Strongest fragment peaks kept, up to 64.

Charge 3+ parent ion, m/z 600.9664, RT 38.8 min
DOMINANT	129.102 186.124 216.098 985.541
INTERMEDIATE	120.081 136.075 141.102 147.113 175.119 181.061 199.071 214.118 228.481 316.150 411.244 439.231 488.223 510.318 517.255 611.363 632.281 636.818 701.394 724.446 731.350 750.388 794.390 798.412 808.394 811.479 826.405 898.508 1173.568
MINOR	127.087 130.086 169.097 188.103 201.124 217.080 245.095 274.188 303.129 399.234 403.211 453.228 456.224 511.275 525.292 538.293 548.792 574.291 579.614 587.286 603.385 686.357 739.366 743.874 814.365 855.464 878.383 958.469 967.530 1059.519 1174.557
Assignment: NVTDVVNTCHDAGISKK
ID confidence: 99%
Modifications: none | Mass error: -3.5 ppm | Protein match: RNA-splicing ligase RtcB homolog (RTCB, Q9Y3I0) | Location: 477-493 | Observed mass: 1799.877 Da
Annotated peaks:
186.124 → a2
129.102 → y1-H2O
826.405 → b8-NH3
794.390 → y15++
147.113 → y1
214.118 → b2
1173.568 → y11
316.150 → int(VTD)
636.818 → y12++
701.394 → y7-NH3
1059.519 → y10
587.286 → y11++
603.385 → y6
130.086 → y1-NH3
958.469 → y9
743.874 → y14++
855.464 → y8
686.357 → y13++
Another precursor seems to contribute: IERPGEGSPM[Oxidation]VDNPMR (3+), giving y1 175.119, b3 399.234, y3 403.211, y4 517.255, y5 632.281, y6 731.350, y7 878.383

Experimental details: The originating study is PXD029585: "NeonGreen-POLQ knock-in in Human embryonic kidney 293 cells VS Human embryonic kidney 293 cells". This sample is of Homo sapiens origin. Experimental condition: strain: HEK-293T; material: nuclear extract; extract: mNeonGreen-Trap immunoprecipitation. Digested with trypsin. For these measurements the instrument was Orbitrap Exploris 480 and fragmentation was done by HCD.